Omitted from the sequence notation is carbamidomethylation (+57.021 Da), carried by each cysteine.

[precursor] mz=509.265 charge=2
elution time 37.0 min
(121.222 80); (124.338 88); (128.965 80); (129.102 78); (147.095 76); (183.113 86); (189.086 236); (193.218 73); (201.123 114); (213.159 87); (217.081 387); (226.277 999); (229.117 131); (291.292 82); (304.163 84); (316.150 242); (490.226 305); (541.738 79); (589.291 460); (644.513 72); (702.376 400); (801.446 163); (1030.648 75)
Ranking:
1) SEVLVGEER - 99%
Formula: C42H72N12O17
Calculated monoisotopic mass: 1016.5138 Da
Intensity explained: 58%
Cleavages seen: 5 of 8
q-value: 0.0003
Source protein: Chloroplast nucleosome assembly protein-like (cnapl, A2BCY1)
Protein's organism: Chlamydomonas reinhardtii
Measured neutral mass: 1016.515 Da
Peaks accounted for: 189.086 is a2, 201.123 is int(EV-CO), 213.159 is int(VL), 217.081 is b2, 229.117 is int(EV), 304.163 is y2, 316.150 is b3, 490.226 is y4, 589.291 is y5, 702.376 is y6, 801.446 is y7

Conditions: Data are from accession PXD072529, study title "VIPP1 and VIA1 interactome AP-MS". The study's record names Synechocystis sp. PCC 6803 and Chlamydomonas reinhardtii. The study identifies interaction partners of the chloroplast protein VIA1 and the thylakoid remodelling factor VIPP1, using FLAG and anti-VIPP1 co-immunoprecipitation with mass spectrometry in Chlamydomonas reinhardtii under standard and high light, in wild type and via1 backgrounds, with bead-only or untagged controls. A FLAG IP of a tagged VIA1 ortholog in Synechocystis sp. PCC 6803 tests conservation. Sample conditions: extract: co-immunoprecipitation eluate, in-gel trypsin digest. Protein digestion was performed with trypsin. The peptide ions were fragmented by HCD.